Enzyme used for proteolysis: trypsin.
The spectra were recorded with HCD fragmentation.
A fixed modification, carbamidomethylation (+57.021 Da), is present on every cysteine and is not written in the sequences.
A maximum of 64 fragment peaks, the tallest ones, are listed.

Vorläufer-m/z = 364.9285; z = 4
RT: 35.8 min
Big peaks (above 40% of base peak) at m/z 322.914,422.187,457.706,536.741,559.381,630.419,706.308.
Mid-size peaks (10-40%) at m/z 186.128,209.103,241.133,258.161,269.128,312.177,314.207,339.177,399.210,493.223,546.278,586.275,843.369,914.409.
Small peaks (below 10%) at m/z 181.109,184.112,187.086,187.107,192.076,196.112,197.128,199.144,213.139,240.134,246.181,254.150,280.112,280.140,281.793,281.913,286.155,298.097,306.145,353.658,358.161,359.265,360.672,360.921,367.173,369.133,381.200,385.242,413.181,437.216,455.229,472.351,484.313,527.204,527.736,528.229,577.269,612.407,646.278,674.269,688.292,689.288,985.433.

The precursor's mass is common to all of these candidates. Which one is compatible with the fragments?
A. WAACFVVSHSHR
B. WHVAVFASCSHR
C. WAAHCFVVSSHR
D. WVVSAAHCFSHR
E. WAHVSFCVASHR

Option: D; peptide: WVVSAAHCFSHR.

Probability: 0.99
Fragment ions:
m/z 706.308: y5
m/z 536.741: y9^2
m/z 422.187: y6^2
m/z 457.706: y7^2
m/z 546.278: y4
m/z 843.369: y6
m/z 493.223: y8^2
m/z 399.210: y3
m/z 258.161: a2
m/z 209.103: int AH
m/z 586.275: y10^2
m/z 312.177: y2
m/z 914.409: y7
m/z 527.736: y9-H2O^2
m/z 281.793: y6^3
m/z 298.097: int HC
m/z 367.173: int SAAH
m/z 689.288: y5-NH3
m/z 360.672: precursor-NH3^4
m/z 353.658: y5^2
m/z 528.229: y9-NH3^2
m/z 181.109: int AH-CO
m/z 199.144: int VV
m/z 577.269: y10-H2O^2
m/z 413.181: y6-H2O^2
m/z 381.200: y3-H2O
m/z 280.140: int AAH
m/z 187.107: int VS
m/z 688.292: y5-H2O
m/z 360.921: precursor-NH3^4 iso1
m/z 358.161: y9^3
m/z 286.155: b2
m/z 369.133: int AHC
m/z 985.433: y8